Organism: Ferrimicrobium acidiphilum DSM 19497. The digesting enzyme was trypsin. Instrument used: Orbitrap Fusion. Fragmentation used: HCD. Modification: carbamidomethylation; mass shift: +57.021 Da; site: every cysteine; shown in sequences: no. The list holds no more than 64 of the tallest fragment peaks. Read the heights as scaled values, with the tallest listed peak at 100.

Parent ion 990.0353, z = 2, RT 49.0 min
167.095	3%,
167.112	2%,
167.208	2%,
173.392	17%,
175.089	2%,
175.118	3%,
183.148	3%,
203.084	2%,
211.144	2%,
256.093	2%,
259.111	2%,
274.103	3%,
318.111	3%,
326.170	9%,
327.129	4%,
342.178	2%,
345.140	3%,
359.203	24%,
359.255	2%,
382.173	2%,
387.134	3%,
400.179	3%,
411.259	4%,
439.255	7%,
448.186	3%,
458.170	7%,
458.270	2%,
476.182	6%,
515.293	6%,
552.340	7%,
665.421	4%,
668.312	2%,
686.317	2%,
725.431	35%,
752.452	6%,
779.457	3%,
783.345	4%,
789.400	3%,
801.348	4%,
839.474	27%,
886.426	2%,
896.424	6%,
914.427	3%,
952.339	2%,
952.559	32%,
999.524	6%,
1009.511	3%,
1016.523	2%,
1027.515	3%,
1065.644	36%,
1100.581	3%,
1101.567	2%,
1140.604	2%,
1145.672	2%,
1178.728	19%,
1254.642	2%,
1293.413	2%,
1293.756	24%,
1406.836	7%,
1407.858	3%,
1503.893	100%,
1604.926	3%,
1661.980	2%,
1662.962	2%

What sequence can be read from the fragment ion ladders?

At charge 2+, a precursor m/z of 990.0353 gives a neutral mass of 1978.056 Da.

The y-ion series, read from the C-terminus, with a start of 19.018 (water plus a proton):
y1 175.118: +156.100 = R
y3 359.203: +184.085 = a gap that fits P + S (order open)
y4 458.270: +99.067 = V
y5 515.293: +57.023 = G
y7 725.431: +210.138 = a gap that fits L/I + P (order open)
y8 839.474: +114.043 = N
y9 952.559: +113.085 = L/I
y10 1065.644: +113.085 = L/I
y11 1178.728: +113.084 = L/I
y12 1293.756: +115.028 = D
y13 1406.836: +113.080 = L/I
y14 1503.893: +97.057 = P
y15 1604.926: +101.033 = T
Taking the last y ion from MH+ leaves 374.14 = a gap of unknown composition

b ions, from the N-terminus, starting at a proton (1.007):
b2 203.084: +202.077 = a gap that fits A + M, or D + S, or T + T (order open)
b3 318.111: +115.027 = D
b5 476.182: +158.071 = a gap that fits A + S, or G + T (order open)
b7 686.317: +210.135 = a gap that fits L/I + P (order open)
b8 801.348: +115.031 = D
b9 914.427: +113.079 = L/I
b10 1027.515: +113.088 = L/I
b11 1140.604: +113.089 = L/I
b12 1254.642: +114.038 = N

Given the precursor mass, the b ion at 318.111 and the y ion at 1604.926 break bonds that are 57.03 apart: G

Together the steps give <202.077>DGTPLDLLLN<210.138>GV<184.085>R, with each open stretch written as its mass. I and L are not distinguished.

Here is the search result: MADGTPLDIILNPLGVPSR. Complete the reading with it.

202.077 = MA (calculated 202.078)
210.138 = PL (calculated 210.137)
184.085 = PS (calculated 184.085)
Whole peptide: calculated 1978.056 Da, measured 1978.056.

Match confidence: 99%
Ion assignments:
* 175.089 = a(2)
* 175.118 = y(1)
* 183.148 = internal PL-CO
* 203.084 = b(2)
* 211.144 = internal PL
* 256.093 = internal DGT-H2O
* 274.103 = internal DGT
* 318.111 = b(3)
* 326.170 = internal PLD
* 342.178 = y(3)-NH3
* 345.140 = internal ADGT
* 359.203 = y(3)
* 439.255 = internal PLDI
* 448.186 = a(5)
* 458.170 = b(5)-H2O
* 458.270 = y(4)
* 476.182 = b(5)
* 515.293 = y(5)
* 552.340 = internal PLDII
* 665.421 = internal PLDIIL
* 668.312 = b(7)-H2O
* 686.317 = b(7)
* 725.431 = y(7)
* 752.452 = y(14) 2+
* 783.345 = b(8)-H2O
* 801.348 = b(8)
* 839.474 = y(8)
* 896.424 = b(9)-H2O
* 914.427 = b(9)
* 952.559 = y(9)
* 999.524 = a(10)
* 1009.511 = b(10)-H2O
* 1027.515 = b(10)
* 1065.644 = y(10)
* 1140.604 = b(11)
* 1178.728 = y(11)
* 1254.642 = b(12)
* 1293.756 = y(12)
* 1406.836 = y(13)
* 1503.893 = y(14)
* 1604.926 = y(15)
* 1661.980 = y(16)